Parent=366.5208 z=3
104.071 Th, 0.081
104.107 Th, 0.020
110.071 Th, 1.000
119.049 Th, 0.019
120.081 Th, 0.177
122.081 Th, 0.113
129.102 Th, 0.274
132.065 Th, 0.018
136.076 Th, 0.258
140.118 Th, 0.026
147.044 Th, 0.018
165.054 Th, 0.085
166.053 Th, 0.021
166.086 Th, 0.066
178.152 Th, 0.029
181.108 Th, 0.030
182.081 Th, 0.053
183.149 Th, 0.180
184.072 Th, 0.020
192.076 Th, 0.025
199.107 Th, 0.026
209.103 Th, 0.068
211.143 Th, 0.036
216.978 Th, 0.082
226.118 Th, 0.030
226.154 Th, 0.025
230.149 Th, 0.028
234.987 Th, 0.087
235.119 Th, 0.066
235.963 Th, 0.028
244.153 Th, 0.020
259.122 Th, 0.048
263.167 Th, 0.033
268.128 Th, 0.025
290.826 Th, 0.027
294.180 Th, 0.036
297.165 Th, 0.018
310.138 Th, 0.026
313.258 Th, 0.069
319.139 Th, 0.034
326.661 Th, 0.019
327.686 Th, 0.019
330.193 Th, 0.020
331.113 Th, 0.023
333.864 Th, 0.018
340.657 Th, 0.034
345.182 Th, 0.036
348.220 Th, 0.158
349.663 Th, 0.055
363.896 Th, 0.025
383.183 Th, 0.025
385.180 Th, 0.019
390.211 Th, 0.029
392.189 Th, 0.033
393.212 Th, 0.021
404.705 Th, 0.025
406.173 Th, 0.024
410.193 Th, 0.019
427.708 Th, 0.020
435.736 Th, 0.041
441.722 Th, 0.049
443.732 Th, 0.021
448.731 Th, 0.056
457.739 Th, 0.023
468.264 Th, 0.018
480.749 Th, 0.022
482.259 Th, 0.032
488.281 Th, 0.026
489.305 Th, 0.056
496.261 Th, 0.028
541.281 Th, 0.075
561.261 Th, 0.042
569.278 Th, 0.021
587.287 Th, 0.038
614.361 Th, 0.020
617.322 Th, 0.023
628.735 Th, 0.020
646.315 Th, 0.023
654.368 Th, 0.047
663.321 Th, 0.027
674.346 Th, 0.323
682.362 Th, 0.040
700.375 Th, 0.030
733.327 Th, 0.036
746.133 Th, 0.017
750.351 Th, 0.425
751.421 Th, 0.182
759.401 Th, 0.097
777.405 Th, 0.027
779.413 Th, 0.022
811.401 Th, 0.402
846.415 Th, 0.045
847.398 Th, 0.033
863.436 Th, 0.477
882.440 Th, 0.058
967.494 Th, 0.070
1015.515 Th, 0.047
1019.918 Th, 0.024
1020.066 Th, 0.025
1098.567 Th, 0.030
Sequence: HPLSTRSHY
Probability: 99%
Modifications: none
Molecular formula: C48H72N16O14
Monoisotopic mass: 1096.5414 Da
Explained intensity: 38%
Backbone bonds with an ion: 7 of 8
Protein match: SPRY domain-containing protein 3 (SPRYD3, Q8NCJ5)
Location: 252-260
Measured neutral mass: 1096.541 Da
Order taken from the database: T5-R6
Marked peaks: imm(H) = 110.071 | imm(Y) = 136.076 | y1 = 182.081 | b2 = 235.119 | y2 = 319.139 | b3-H2O = 330.193 | b7++ = 390.211 | y3 = 406.173 | y8++ = 480.749 | y5 = 663.321 | y6-NH3 = 733.327 | y6 = 750.351 | a7 = 751.421 | b7 = 779.413 | y7-NH3 = 846.415 | y7 = 863.436

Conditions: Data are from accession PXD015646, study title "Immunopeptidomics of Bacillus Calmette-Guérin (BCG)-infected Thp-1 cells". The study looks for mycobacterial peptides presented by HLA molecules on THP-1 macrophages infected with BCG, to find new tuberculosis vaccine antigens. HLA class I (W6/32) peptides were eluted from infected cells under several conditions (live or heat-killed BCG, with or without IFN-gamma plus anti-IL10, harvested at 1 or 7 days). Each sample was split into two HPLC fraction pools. Sample conditions: organism: Homo sapiens infected with Mycobacterium bovis BCG; strain: THP-1; material: macrophage-like cells (PMA-differentiated); treatment: infection with BCG-GFP; extract: HLA class I-bound peptides (W6/32 immunoprecipitation); fraction: pooled odd HPLC fractions. No enzymatic digestion preceded the measurement of these peptides. Measured on Orbitrap Fusion Lumos.